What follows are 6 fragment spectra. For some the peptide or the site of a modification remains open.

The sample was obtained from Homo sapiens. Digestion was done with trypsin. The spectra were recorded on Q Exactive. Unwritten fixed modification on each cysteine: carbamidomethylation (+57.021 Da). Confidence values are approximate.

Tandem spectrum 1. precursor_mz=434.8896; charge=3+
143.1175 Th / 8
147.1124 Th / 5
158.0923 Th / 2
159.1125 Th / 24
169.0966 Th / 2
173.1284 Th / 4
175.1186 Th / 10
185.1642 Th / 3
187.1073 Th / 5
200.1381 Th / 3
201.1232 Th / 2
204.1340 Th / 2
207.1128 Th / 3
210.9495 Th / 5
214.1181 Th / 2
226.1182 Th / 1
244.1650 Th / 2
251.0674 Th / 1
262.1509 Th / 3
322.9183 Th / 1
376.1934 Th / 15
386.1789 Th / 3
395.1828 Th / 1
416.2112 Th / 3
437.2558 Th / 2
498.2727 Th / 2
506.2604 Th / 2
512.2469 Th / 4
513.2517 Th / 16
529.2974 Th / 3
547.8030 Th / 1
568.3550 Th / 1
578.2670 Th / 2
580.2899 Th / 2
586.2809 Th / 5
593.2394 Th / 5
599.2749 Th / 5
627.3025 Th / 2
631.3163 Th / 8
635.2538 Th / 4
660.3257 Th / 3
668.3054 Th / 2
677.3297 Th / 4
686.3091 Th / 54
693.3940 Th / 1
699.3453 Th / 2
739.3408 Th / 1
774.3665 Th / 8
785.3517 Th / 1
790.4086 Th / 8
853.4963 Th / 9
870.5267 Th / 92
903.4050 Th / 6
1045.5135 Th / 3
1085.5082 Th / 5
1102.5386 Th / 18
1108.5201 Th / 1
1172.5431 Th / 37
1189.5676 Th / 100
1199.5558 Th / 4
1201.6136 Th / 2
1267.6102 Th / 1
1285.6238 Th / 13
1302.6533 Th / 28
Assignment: LSGK[Methyl]EFNHNSR 90%
Peak identities: y1-NH3 = 158.0923; a2 = 173.1284; y1 = 175.1186; int. GK[Methyl] = 200.1381; b2 = 201.1232; y2 = 262.1509; y3 = 376.1934; int. SGK[Methyl]E = 416.2112; y4 = 513.2517; b5 = 529.2974; y10-H2O(2+) = 586.2809; y6 = 774.3665; b7 = 790.4086; y7 = 903.4050; y8 = 1045.5135; y9-NH3 = 1085.5082; y9 = 1102.5386; y10-NH3 = 1172.5431; y10 = 1189.5676; precursor = 1302.6533

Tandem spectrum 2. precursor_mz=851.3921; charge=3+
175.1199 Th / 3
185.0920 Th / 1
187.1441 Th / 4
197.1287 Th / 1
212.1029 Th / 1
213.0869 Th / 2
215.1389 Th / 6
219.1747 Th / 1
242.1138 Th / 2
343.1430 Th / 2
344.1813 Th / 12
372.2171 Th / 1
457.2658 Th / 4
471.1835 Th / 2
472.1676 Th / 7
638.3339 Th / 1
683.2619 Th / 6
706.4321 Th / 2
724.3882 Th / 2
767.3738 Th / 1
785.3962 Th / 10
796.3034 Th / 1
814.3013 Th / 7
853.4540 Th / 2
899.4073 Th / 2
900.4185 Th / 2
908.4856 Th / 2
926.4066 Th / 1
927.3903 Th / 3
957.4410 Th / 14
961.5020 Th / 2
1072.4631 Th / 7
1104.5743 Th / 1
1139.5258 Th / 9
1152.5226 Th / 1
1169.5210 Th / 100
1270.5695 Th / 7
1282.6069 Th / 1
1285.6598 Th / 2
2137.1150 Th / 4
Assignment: TLEIPGNSDPN[Deamidated]MIPDGDFNSYVR 55%; or TLEIPGN[Deamidated]SDPNMIPDGDFNSYVR 40%
Peak identities, taking the likeliest candidate: y1 = 175.1199; int. DP-CO = 185.0920; a2 = 187.1441; b2-H2O = 197.1287; int. DP = 213.0869; b2 = 215.1389; b3 = 344.1813; b4 = 457.2658; int. PGNSD = 471.1835; y5 = 638.3339; y6-H2O = 767.3738; y6 = 785.3962; y7 = 900.4185; y8 = 957.4410; y9 = 1072.4631; b11 = 1139.5258; y10 = 1169.5210; b12 = 1270.5695; y11 = 1282.6069

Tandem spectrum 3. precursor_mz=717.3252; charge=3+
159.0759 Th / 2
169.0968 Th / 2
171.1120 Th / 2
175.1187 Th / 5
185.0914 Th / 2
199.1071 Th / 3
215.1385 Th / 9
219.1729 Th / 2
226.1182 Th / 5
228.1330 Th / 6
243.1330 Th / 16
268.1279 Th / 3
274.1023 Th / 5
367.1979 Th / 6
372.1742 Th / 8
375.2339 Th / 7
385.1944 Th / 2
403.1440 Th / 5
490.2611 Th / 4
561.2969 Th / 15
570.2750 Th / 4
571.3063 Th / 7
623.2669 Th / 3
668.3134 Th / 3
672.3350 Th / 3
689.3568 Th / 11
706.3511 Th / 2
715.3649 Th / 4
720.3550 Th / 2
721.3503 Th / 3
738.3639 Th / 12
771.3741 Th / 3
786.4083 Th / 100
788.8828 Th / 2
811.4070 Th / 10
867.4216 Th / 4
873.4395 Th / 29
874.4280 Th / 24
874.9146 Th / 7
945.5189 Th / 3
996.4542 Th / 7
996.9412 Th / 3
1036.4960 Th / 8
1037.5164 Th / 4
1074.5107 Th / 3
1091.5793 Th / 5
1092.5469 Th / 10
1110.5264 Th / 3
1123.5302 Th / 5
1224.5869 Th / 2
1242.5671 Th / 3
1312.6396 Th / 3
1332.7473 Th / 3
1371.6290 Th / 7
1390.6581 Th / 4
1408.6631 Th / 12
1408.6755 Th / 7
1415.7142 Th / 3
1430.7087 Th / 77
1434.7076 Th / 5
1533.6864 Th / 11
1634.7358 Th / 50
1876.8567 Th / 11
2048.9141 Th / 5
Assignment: TGDEITYQCRN[Deamidated]GFYPATR 98%
Peak identities: b2 = 159.0759; y1 = 175.1187; b3 = 274.1023; b4 = 403.1440; y7 = 811.4070; y16(2+) = 996.4542; y10 = 1242.5671; y12 = 1533.6864; y13 = 1634.7358; y15 = 1876.8567; y17 = 2048.9141

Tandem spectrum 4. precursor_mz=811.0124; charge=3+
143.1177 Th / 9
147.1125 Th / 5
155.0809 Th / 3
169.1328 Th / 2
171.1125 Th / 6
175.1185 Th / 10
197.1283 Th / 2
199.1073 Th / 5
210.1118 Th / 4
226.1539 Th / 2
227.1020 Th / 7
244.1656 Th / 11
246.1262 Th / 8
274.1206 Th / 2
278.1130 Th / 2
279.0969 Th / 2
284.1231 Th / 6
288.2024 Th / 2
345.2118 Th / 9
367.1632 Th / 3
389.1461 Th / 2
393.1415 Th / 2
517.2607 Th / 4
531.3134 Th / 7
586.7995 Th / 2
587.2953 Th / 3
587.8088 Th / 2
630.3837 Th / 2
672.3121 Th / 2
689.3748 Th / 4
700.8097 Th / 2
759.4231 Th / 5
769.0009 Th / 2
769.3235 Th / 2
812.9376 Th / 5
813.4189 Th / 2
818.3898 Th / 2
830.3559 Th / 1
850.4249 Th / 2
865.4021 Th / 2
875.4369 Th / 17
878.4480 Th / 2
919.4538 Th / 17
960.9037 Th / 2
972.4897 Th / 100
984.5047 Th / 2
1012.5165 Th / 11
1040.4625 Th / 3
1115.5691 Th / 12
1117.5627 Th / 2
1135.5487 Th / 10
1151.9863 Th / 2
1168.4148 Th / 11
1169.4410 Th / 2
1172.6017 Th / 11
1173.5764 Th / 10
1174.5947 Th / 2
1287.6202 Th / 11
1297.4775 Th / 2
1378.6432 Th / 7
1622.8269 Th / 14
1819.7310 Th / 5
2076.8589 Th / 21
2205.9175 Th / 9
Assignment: GAPEGTVCGSDGADYPGECQLLR + a sodium ion in place of a proton (+21.982 Da) (site open) 90%
Peak identities: int. PG = 155.0809; y1 = 175.1185; int. PE-CO = 199.1073; int. PE = 227.1020; int. PEG = 284.1231; y2 = 288.2024; y5 = 689.3748; y12(2+) = 700.8097; y15(2+) = 830.3559; y7 = 875.4369; y8 = 972.4897; y9 = 1135.5487; y21(2+) = 1151.9863; y16 = 1819.7310; y19 = 2076.8589; y20 = 2205.9175

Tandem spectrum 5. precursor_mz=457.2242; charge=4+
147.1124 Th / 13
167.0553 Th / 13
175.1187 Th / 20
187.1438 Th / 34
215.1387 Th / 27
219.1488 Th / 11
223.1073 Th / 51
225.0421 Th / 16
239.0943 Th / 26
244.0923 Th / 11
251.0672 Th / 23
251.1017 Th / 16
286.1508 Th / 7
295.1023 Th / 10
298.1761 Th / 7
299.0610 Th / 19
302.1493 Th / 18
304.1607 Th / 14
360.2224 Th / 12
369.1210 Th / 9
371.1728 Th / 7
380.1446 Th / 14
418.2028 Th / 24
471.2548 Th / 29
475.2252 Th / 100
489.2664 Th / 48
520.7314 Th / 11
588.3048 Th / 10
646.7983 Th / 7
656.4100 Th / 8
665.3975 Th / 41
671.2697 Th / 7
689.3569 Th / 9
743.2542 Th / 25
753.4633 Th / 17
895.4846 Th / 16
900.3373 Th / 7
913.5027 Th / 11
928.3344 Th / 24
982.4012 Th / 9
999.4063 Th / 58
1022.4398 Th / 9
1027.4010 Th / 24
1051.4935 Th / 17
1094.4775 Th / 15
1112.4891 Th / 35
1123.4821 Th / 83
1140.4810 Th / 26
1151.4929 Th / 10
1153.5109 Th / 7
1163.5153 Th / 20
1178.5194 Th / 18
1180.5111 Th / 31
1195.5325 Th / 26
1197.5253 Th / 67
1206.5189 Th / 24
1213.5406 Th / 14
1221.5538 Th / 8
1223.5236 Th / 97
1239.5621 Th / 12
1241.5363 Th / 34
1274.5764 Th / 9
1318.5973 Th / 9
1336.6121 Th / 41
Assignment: TITLEVEPSDTIENVK and a calcium ion in place of two protons (+37.947 Da), position not fixed by the fragments 40%; or anything else 60%
Peak identities: y1 = 147.1124; a2 = 187.1438; b2 = 215.1387; b3-H2O = 298.1761; y3 = 360.2224; y4-H2O = 471.2548; y4 = 489.2664; y9(2+) = 520.7314; y9-H2O = 1022.4398; b10 = 1123.4821; y10-H2O = 1151.4929; b11-H2O = 1206.5189

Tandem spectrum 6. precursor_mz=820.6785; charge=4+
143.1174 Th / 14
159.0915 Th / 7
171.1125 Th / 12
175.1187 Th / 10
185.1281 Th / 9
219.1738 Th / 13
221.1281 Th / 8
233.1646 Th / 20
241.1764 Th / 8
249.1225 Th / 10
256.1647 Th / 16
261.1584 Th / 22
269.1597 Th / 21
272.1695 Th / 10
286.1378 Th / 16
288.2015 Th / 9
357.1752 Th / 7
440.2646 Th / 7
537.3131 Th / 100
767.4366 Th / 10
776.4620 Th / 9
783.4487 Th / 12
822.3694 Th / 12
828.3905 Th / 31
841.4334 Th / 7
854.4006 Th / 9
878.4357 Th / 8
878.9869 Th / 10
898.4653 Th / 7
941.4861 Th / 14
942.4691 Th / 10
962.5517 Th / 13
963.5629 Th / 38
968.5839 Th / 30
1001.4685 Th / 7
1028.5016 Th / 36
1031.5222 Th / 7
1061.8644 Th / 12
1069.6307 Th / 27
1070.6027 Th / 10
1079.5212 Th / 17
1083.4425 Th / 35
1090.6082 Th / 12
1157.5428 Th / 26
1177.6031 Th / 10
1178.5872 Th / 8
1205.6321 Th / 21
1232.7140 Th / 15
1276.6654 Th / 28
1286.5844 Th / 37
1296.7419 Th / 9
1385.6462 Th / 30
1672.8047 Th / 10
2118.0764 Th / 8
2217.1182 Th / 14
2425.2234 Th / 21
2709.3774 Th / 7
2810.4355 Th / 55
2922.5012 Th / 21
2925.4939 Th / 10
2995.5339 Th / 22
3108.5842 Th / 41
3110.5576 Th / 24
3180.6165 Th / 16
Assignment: VADALTNAVAHVDDMPNALSALSDLHAHK[Methyl]LR 30%; or VADALTNAVAHVDDMPNALSALSD[Methyl]LHAHKLR 5%; or anything else 65%
Peak identities, taking the likeliest candidate: a2 = 143.1174; b2 = 171.1125; y1 = 175.1187; b3 = 286.1378; y2 = 288.2015; b4 = 357.1752; y16(2+) = 878.9869; y9 = 1090.6082; y21(2+) = 1177.6031; y19 = 2118.0764; y20 = 2217.1182; y22 = 2425.2234; y25 = 2709.3774; y26 = 2810.4355; y30 = 3180.6165